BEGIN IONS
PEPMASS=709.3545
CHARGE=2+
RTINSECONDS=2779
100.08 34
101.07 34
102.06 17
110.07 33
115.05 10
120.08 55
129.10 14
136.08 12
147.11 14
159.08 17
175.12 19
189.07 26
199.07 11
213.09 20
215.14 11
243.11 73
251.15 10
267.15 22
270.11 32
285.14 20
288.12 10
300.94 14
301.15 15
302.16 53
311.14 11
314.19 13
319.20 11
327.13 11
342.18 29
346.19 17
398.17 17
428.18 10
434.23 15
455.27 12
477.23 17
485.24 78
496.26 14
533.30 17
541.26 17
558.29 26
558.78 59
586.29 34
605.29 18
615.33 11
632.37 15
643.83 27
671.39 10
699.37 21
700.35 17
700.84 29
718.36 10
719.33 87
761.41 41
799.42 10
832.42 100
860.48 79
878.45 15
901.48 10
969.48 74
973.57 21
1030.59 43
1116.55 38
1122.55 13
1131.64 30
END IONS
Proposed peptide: MGIFHLNQMGNR, 99%
Modified residues: none
Theoretical neutral mass: 1416.6755 Da
Precursor error: +13.4 ppm
Intensity explained: 57%
Bond coverage: 10 of 11
Source protein: Glycoside hydrolase family 65 protein (KII88_08555, A0AB35G164)
Residues: 309-320
Residues the ladder does not order: G10-N11
Fragment matches: 832.42 is y7+; 719.33 is y6+; 485.24 is y8++; 969.48 is y8+; 243.11 is internal NQ; 558.78 is y9++; 120.08 is imm. F; 302.16 is b3+; 1116.55 is y9+; 101.07 is imm. Q; 586.29 is b5+; 110.07 is imm. H; 700.84 is p-NH3++; 643.83 is y11++; 558.29 is a5+; 189.07 is b2+; 699.37 is b6+; 285.14 is internal FH; 175.12 is y1+; 605.29 is y5+; 477.23 is y4+; 700.35 is p-H2O++; 346.19 is y3+; 615.33 is y10++; 251.15 is internal HL
Further peaks fit a co-eluting peptide: ASETGIVEVVDTAK (2+, m/z 709.88): 147.11 is y1+; 159.08 is b2+; 288.12 is b3+; 319.20 is y3+; 434.23 is y4+; 533.30 is y5+; 632.37 is y6+; 761.41 is y7+; 860.48 is y8+; 973.57 is y9+; 1030.59 is y10+; 1131.64 is y11+

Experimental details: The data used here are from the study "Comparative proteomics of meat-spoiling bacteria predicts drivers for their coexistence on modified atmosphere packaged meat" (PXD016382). Experimental condition: material: bacterial cells; medium: meat simulation medium; time: exponential growth phase. Protease for the digest: trypsin. Instrument used: Q Exactive HF-X. Fragmentation used: HCD.